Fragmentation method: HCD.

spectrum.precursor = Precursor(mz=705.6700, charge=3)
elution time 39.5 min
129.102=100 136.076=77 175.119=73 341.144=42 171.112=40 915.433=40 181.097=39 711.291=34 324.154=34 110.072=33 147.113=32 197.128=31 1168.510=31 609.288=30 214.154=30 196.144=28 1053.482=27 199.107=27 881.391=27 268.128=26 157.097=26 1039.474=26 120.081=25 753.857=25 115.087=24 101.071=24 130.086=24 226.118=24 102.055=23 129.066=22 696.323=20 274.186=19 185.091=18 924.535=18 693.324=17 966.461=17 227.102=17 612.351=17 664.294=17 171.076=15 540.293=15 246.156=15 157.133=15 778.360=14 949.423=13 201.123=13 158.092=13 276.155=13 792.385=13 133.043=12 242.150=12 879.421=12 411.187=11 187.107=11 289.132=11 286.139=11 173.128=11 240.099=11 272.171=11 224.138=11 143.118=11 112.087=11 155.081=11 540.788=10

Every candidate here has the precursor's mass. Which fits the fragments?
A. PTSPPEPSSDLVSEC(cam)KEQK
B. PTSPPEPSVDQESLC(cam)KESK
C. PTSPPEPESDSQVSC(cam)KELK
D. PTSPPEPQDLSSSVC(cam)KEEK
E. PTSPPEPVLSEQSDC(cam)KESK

D fits best.

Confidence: secure
Fragment matches:
| m/z | ion |
|---|---|
| 101.071 | imm Q |
| 102.055 | imm E |
| 129.102 | y(1)-18 |
| 130.086 | y(1)-17 |
| 133.043 | imm C(cam) |
| 147.113 | y(1) |
| 171.112 | a(2) |
| 181.097 | b(2)-18 |
| 199.107 | b(2) |
| 268.128 | b(3)-18 |
| 276.155 | y(2) |
| 286.139 | b(3) |
| 324.154 | internal PPE |
| 341.144 | internal PQD |
| 411.187 | internal SPPE |
| 609.288 | b(6) |
| 664.294 | internal PPEPQD |
| 693.324 | y(5) |
| 696.323 | y(12)-18^2 |
| 753.857 | y(13)^2 |
| 792.385 | y(6) |
| 879.421 | y(7) |
| 915.433 | y(16)^2 |
| 949.423 | b(9) |
| 966.461 | y(8) |
| 1053.482 | y(9) |